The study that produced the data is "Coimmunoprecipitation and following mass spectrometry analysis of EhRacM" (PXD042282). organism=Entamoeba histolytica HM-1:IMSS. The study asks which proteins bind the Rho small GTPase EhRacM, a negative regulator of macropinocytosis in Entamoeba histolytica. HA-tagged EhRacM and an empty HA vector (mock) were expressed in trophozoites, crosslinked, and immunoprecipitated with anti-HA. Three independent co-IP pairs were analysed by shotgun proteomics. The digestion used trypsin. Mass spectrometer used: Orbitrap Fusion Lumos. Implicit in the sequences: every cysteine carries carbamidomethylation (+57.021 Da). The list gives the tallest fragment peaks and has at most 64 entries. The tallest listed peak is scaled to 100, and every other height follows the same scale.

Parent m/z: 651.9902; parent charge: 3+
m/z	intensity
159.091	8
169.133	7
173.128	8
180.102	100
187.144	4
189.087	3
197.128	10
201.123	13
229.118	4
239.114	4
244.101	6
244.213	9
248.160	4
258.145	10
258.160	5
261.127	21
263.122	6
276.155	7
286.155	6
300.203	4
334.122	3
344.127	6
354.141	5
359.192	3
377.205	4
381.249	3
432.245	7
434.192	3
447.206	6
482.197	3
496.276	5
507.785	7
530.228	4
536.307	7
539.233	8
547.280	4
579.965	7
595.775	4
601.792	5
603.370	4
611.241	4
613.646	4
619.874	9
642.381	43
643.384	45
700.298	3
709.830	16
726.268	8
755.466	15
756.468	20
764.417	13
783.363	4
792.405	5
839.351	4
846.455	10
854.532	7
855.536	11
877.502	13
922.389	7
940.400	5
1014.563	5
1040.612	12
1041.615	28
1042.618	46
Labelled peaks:
m/z 709.83: b12²⁺
m/z 764.42: y6
m/z 877.50: y7
m/z 258.15: y2-H2O
m/z 726.27: b6
m/z 539.23: b9²⁺
m/z 276.16: y2
m/z 507.79: y8²⁺
m/z 579.97: y14³⁺
m/z 922.39: b8-H2O
m/z 536.31: y4
m/z 1014.56: y8
m/z 792.41: y13-NH3²⁺
m/z 354.14: b3
m/z 940.40: b8
m/z 839.35: b7
m/z 611.24: b5
m/z 783.36: b13²⁺
m/z 595.78: b10²⁺
m/z 530.23: b9-H2O²⁺
m/z 613.65: y15³⁺
m/z 482.20: b4
m/z 189.09: a2
Proposed sequence: DTHQEDITHLLDFLEK, very high, 99%
Chemical formula: C86H132N22O30; Theoretical neutral mass: 1952.9480 Da; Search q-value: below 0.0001; Source protein: Uncharacterized protein (EHI_035430, C4LXX4); Organism: Entamoeba histolytica; Residues the ladder does not order: L11-D12, E15-K16
Further peaks fit a co-eluting peptide: LM[+15.9949]WVIPLGLDK/2 at m/z 650.87, with b2 261.13, y4 432.25, b3 447.21, y6 642.38, y7 755.47, y8 854.53, y9 1040.61